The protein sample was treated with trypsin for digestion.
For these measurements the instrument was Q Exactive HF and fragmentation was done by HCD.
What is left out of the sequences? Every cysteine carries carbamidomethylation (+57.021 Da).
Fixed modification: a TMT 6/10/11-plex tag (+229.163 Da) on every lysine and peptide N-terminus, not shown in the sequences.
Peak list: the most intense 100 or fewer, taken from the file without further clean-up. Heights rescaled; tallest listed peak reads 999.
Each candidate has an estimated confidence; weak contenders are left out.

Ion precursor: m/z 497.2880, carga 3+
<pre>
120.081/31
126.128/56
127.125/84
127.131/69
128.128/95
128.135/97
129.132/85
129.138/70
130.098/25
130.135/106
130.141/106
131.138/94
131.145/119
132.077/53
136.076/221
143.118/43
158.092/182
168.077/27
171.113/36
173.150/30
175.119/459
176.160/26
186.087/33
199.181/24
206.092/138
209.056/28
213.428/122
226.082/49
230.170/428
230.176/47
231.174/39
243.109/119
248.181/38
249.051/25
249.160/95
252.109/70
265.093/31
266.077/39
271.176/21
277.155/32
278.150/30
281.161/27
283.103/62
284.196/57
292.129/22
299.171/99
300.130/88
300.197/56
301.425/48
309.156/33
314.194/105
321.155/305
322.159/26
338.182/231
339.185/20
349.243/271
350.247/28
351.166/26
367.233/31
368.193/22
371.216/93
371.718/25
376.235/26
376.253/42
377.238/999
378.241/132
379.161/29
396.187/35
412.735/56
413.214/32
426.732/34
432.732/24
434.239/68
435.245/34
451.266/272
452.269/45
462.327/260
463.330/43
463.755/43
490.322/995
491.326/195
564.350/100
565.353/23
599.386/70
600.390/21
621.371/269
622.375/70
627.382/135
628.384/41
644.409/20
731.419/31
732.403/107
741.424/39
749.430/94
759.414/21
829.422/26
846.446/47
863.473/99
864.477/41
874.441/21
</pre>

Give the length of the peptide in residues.
10 residues.

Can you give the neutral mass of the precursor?
1488.842 Da, from (m/z − 1.00728) × 3.

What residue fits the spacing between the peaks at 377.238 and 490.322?
The gap amounts to 113.084; the matching residue is leucine or isoleucine (L/I) at residue mass 113.084.

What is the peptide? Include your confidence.
FLHNQGIIYR
Match probability: 99%
Not ruled out: nothing close

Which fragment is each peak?
immonium F	120.081
reporter ion	126.128
reporter ion	127.125
reporter ion	127.131
reporter ion	128.128
reporter ion	128.135
reporter ion	129.132
reporter ion	129.138
reporter ion	130.135
reporter ion	130.141
reporter ion	131.138
reporter ion	131.145
immonium Y	136.076
internal GI-CO	143.118
y1-NH3	158.092
internal GI	171.113
y1	175.119
internal QG	186.087
whole tag	230.170
whole tag M+1	231.174
internal NQ	243.109
internal IY-CO	249.160
internal HN	252.109
internal IY	277.155
internal GII	284.196
internal QGI	299.171
internal NQG	300.130
b3^2	314.194
y2-NH3	321.155
y2-NH3 M+1	322.159
y2	338.182
y2 M+1	339.185
a1	349.243
a1 M+1	350.247
b4^2	371.216
b4^2 M+1	371.718
b1	377.238
b1 M+1	378.241
internal NQGI	413.214
b5-NH3^2	426.732
y3-NH3	434.239
y3-NH3 M+1	435.245
y3	451.266
y3 M+1	452.269
a2	462.327
a2 M+1	463.330
b6^2	463.755
b2	490.322
b2 M+1	491.326
y4	564.350
y4 M+1	565.353
a3	599.386
a3 M+1	600.390
y5	621.371
y5 M+1	622.375
b3	627.382
b3 M+1	628.384
y6-NH3	732.403
b4	741.424
y6	749.430
y7-NH3	846.446
y7	863.473
y7 M+1	864.477

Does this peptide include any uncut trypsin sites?
Zero.